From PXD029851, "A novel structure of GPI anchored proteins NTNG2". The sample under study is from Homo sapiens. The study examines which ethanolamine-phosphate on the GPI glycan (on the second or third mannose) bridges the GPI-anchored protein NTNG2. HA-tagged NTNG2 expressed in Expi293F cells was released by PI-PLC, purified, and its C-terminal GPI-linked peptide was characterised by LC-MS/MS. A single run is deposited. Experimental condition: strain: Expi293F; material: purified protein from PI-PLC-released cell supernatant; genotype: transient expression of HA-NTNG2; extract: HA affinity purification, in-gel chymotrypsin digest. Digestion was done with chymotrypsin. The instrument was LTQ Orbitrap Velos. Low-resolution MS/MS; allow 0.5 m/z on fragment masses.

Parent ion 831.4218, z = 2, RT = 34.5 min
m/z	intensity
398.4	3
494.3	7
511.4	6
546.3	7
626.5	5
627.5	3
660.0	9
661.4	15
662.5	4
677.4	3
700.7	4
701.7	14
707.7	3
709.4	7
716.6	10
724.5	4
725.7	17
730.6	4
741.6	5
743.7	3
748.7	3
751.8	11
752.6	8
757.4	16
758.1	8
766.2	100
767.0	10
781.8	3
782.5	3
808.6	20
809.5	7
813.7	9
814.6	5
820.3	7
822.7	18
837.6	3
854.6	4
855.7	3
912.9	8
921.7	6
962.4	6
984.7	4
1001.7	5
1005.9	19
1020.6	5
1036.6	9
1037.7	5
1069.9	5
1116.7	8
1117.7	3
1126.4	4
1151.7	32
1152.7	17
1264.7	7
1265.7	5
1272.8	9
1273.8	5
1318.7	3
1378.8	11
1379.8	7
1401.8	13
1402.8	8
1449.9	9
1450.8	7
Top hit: VLANIDDLFDREEL
P(correct): 99%
Mods: none
Calculated monoisotopic mass: 1660.8308 Da
Mass error: -1.1 ppm
Matched intensity: 70%
Protein: Glycogenin-1 (GYG1, P46976)
Location: 107-120
Species: Homo sapiens
Precursor neutral mass: 1660.829 Da
Order taken from the database: V1-L2
Peak annotations:
546.3 y(4)
661.4 y(5) +D
808.6 y(6) +F
921.7 y(7) +L
1036.6 y(8) +D
1151.7 y(9) +D
1264.7 y(10) +I
1378.8 y(11) +N
1449.9 y(12) +A
725.7 y(12)²⁺
398.4 b(4)
511.4 b(5) +I
626.5 b(6) +D
741.6 b(7) +D
854.6 b(8) +L
1001.7 b(9) +F
1116.7 b(10) +D
1272.8 b(11) +R
1401.8 b(12) +E
701.7 b(12)²⁺
766.2 b(13)²⁺ +E
716.6 y(12)-H2O²⁺
494.3 b(5)-NH3
724.5 b(7)-NH3
837.6 b(8)-NH3
984.7 b(9)-NH3
822.7 parent-H2O²⁺
662.5 y(5) 13C
809.5 y(6) 13C
1037.7 y(8) 13C
1117.7 b(10) 13C
1152.7 y(9) 13C
1265.7 y(10) 13C
1273.8 b(11) 13C
1379.8 y(11) 13C
1402.8 b(12) 13C
1450.8 y(12) 13C